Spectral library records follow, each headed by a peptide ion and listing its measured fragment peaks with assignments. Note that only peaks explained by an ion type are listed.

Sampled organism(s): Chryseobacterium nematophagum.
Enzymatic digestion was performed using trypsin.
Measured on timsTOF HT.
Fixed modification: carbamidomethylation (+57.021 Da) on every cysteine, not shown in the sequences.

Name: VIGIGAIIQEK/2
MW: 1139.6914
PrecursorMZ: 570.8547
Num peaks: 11
299.17 5 internal-GIGA
386.20 4 y3-H2O
387.19 8 y3-NH3
404.21 7 y3
517.30 9 y4
630.38 9 y5
701.42 9 y6
758.45 74 y7
871.53 12 y8
928.55 100 y9
1041.63 8 y10
Est. probability: 0.99